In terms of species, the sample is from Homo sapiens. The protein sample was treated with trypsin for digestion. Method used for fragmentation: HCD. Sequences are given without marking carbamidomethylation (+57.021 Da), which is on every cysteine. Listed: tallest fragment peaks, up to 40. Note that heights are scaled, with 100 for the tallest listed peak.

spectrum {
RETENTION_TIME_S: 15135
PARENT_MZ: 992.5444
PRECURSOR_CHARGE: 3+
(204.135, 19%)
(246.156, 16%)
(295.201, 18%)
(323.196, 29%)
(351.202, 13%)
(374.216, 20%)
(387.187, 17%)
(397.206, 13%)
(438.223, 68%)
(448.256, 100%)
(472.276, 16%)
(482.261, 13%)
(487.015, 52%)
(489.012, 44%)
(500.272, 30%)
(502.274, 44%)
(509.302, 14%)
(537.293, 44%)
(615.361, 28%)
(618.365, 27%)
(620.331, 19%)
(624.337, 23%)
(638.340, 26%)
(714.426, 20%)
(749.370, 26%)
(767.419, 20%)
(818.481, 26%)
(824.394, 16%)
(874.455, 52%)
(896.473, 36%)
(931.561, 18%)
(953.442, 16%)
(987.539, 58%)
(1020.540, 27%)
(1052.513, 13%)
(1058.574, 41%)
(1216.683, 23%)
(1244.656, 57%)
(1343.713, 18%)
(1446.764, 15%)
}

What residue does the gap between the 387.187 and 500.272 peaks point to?
Here the gap is 113.085, a match for leucine or isoleucine (L/I) with its residue mass of 113.084.

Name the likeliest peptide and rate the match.
1. LGSELPGLEPALQVDLVWALCVLQQAR (0.99)

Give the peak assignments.
987.539 = y8, 1244.656 = y10, 874.455 = y7, 502.274 = y4, 1058.574 = y9, 896.473 = b9, 500.272 = b5, 615.361 = y5, 624.337 = int PALQVD, 714.426 = y6, 374.216 = y3, 1343.713 = y11, 387.187 = b4, 246.156 = y2, 472.276 = a5, 397.206 = int ELPG, 482.261 = b5-H2O

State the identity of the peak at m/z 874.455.
The signal at m/z 874.455 corresponds to y7, namely the last 7 residues (CVLQQAR), charge 1+.